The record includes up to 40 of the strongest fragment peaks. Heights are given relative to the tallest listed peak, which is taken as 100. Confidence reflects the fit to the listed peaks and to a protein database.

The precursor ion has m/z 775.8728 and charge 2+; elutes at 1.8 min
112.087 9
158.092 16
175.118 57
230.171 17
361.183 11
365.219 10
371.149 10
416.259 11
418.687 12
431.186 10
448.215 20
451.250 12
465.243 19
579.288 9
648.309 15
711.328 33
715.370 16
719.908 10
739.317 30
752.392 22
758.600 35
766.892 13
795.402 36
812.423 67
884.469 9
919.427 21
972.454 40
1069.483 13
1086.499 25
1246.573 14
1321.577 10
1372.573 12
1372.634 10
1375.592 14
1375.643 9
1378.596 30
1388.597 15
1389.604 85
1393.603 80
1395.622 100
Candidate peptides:
1) [TMTpro]-C[Carbamidomethyl]NC[Carbamidomethyl]PPGLSGER (very high)
Calculated mass: 1549.7302 Da | Intensity explained: 43% | Backbone bonds with an ion: 7 of 10 | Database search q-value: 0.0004 | Neutral mass: 1549.731 Da | Order not fixed by the main ion series: P5-L7, G9-E10
Matched peaks:
- imm(R-NH3), 112.087
- y1-NH3, 158.092
- y1, 175.118
- y3, 361.183
- internal-PPGL, 365.219
- y4-NH3, 431.186
- y4, 448.215
- b1, 465.243
- b2, 579.288
- a3, 711.328
- y7, 715.370
- b3, 739.317
- y8-NH3, 795.402
- y8, 812.423
- y9, 972.454
- y10-NH3, 1069.483
- y10, 1086.499

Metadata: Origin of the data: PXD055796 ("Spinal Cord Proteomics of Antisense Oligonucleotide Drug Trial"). The sample analysed here came from Homo sapiens. The sample: run type: fraction series; material: spinal cord tissue; extract: high-pH reversed-phase peptide fraction; fraction: 55. Peptides were produced with trypsin as the protease. The fragmentation method was HCD, and the measurements were made on Orbitrap Astral.